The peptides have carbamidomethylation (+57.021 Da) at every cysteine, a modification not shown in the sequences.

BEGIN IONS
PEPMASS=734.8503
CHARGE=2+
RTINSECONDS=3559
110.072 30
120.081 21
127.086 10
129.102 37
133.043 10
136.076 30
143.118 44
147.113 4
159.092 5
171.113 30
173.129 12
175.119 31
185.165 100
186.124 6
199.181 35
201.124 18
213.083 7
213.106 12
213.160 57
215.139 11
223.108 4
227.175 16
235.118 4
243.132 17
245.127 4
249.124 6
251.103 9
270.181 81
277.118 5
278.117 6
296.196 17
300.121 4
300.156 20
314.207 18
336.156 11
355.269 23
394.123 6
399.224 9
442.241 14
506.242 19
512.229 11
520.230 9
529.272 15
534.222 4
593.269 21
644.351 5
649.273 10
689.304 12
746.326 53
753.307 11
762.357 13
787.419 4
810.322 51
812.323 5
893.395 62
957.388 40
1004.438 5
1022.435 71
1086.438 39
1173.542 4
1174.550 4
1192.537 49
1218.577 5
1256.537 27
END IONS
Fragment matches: {"175.119": "y1+ +R", "506.242": "y4+ +PM(ox)S", "593.269": "y5+ +S", "753.307": "y6+ +C", "810.322": "y7+ +G", "957.388": "y8+ +F", "1086.438": "y9+ +E", "1256.537": "y11+ +GI", "213.160": "b2+ +LV", "270.181": "b3+ +G", "245.127": "y2-NH3+", "442.241": "y4-CH4SO+", "529.272": "y5-CH4SO+", "689.304": "y6-CH4SO+", "746.326": "y7-CH4SO+", "893.395": "y8-CH4SO+", "1022.435": "y9-CH4SO+", "1192.537": "y11-CH4SO+", "185.165": "a2+", "300.156": "int GIE", "399.224": "int VGIE", "120.081": "F immonium", "133.043": "C(cam) immonium"}
Candidate: LVGIEFGCSPM(ox)SR
ID confidence: 99%
PTMs: oxidation on M11
Precursor error: +0.7 ppm
Explained intensity: 61%
Bond coverage: 9 of 12
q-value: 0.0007
Stretches of unproven order: L1-V2, P10-S12

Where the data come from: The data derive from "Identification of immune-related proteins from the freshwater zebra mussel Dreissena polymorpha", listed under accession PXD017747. The sample was taken from Dreissena polymorpha. The protease used was trypsin. Data acquired on Q Exactive HF.